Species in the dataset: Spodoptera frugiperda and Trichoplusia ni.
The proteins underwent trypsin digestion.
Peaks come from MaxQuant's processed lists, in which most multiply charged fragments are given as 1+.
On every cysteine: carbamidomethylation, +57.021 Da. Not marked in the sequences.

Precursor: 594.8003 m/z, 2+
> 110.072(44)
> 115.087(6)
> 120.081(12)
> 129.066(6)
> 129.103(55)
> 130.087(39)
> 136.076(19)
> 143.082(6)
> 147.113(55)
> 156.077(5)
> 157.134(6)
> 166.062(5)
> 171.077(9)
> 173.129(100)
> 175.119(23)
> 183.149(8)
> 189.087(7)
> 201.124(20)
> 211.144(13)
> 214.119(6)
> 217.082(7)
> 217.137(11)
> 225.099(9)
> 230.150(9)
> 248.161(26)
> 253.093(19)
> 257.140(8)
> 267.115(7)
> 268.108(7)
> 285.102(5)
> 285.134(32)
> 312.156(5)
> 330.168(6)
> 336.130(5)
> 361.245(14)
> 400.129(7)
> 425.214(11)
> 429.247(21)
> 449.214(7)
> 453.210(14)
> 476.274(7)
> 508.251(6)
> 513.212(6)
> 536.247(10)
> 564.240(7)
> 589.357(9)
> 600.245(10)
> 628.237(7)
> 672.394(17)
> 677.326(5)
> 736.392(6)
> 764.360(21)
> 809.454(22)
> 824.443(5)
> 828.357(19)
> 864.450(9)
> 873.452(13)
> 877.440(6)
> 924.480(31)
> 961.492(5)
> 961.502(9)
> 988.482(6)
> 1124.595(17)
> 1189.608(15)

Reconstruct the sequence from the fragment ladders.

The precursor at m/z 594.8003, charge 2+, has a neutral mass of 1187.586 Da.

y series, read from the C-terminus, beginning at water plus a proton (19.018):
y1 147.113: +128.095 = K
y2 248.161: +101.048 = T
y3 361.245: +113.084 = L/I
y4 476.274: +115.029 = D
y5 589.357: +113.083 = L/I
y6 736.392: +147.035 = M(+15.99)
y7 873.452: +137.060 = H
y8 988.482: +115.030 = D
MH+ exceeds the last y ion by 200.11, corresponding to perhaps L/I + S, or T + V (order unknown)

The b ions, taken from the N-terminus, build up from a proton (1.007):
b2 201.124: +200.117 = perhaps L/I + S, or T + V (order unknown)
b4 453.210: +252.086 = perhaps D + H (order unknown)
b5 600.245: +147.035 = M(+15.99)
b7 828.357: +228.112 = perhaps D + L/I, or E + V, or M + P (order unknown)
End of the b ladder to MH+ - H2O: 342.23 = a gap (residues unknown)

Partial sequence: <200.117>DHM[Oxidation]LDLTK. Read L as L or I.

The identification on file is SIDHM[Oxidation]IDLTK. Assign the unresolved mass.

SI accounts for the 200.117 gap (calc. 200.116).
The peptide's calculated mass is 1187.586 Da.

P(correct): 99%
Annotation: 173.129: a2, 129.103: y1-H2O, 147.113: y1, 110.072: Imm-H, 130.087: y1-NH3, 924.480: y8-CH4SO, 248.161: y2, 809.454: y7-CH4SO, 764.360: b7-CH4SO, 201.124: b2, 253.093: internal DH, 828.357: b7, 672.394: y6-CH4SO, 453.210: b4, 361.245: y3, 873.452: y7, 425.214: a4, 536.247: b5-CH4SO, 600.245: b5, 225.099: internal DH-CO, 589.357: y5, 230.150: y2-H2O, 400.129: internal DHM[Oxidation], 476.274: y4, 736.392: y6, 513.212: internal IDHM[Oxidation], 330.168: internal DLT, 988.482: y8, 877.440: b8-CH4SO, 285.102: internal HM[Oxidation], 312.156: internal DLT-H2O